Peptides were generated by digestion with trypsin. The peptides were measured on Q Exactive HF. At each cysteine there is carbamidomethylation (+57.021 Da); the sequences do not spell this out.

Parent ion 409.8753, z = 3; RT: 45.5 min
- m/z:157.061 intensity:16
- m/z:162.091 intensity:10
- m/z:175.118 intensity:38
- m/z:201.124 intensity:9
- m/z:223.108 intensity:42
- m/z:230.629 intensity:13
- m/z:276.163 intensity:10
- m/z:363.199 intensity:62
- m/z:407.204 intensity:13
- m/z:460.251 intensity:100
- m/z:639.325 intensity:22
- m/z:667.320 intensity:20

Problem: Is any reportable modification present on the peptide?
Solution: No modifications to list.

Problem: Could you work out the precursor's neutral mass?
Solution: From (m/z − 1.00728) × 3 we get 1226.604 Da.

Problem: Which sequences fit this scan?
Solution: SYRPYTPSTR (prob. 99%)

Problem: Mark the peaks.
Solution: {"y1": 175.12, "a2": 223.11, "y4(2+)": 230.63, "y2": 276.16, "y3": 363.20, "b3": 407.20, "y4": 460.25, "a5": 639.33, "b5": 667.32}

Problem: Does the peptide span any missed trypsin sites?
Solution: No missed cleavages.

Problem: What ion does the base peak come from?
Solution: The annotation at m/z 460.251 is y4, which stands for the last 4 residues (PSTR), charge 1+.

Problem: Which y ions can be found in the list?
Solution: y1, y2, y3 and y4.